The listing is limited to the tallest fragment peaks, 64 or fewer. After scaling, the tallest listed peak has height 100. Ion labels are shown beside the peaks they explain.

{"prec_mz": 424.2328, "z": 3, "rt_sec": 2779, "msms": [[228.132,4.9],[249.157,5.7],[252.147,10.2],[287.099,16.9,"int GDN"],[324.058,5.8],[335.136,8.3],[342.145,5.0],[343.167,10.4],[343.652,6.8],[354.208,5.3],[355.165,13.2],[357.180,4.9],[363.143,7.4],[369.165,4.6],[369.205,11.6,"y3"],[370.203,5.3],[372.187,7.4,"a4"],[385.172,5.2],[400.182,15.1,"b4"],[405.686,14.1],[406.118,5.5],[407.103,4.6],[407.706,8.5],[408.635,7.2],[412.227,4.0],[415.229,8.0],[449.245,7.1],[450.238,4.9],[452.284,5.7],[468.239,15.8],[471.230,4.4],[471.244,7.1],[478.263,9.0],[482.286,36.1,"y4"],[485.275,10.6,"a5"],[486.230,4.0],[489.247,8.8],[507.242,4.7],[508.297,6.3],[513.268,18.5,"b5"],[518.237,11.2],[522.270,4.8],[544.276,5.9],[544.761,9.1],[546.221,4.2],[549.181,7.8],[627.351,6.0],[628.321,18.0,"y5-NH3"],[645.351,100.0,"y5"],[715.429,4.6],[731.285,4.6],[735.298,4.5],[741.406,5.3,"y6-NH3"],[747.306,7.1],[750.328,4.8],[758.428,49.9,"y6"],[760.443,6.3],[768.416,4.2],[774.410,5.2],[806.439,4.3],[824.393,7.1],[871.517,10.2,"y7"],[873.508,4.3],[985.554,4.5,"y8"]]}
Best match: IGDNLLYLGHR
Estimated confidence: 98%
Calculated mass: 1269.6830 Da | Precursor error: -5.0 ppm | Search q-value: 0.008 | Measured neutral mass: 1269.677 Da

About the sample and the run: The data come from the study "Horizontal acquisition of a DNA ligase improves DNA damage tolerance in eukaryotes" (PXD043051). The origin of the sample is Adineta vaga. The sample: material: whole animal soluble protein extract. The protease used was trypsin. Instrument = timsTOF Pro.